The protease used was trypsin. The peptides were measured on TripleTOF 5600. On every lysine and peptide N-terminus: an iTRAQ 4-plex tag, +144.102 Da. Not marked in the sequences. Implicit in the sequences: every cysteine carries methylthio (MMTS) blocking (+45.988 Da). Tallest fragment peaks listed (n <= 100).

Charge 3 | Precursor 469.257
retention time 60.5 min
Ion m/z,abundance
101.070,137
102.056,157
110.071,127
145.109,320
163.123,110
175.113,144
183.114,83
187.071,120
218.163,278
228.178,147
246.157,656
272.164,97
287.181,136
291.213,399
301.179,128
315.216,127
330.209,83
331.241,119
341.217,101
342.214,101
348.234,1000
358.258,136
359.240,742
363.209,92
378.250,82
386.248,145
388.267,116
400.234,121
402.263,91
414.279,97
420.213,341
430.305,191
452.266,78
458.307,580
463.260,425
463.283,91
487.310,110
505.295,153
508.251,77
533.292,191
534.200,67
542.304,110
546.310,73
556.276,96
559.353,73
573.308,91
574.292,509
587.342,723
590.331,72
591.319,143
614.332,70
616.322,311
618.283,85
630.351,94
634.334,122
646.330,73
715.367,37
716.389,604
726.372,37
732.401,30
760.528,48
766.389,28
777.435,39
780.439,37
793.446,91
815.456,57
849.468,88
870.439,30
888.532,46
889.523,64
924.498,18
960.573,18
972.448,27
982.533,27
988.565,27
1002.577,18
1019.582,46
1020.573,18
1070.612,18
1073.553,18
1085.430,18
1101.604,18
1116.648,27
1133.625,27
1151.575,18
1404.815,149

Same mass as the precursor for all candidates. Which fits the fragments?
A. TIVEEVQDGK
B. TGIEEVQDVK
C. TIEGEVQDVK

TIVEEVQDGK, option A.

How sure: 99%
Fragment ions: 348.234 -> y2; 359.240 -> b2; 587.342 -> b4; 246.157 -> b1; 716.389 -> b5; 458.307 -> b3; 574.292 -> y4-NH3; 463.260 -> y3; 291.213 -> y1; 145.109 -> cleaved tag; 218.163 -> a1; 591.319 -> y4; 101.070 -> imm Q; 331.241 -> a2; 573.308 -> y4-H2O; 559.353 -> a4; 815.456 -> b6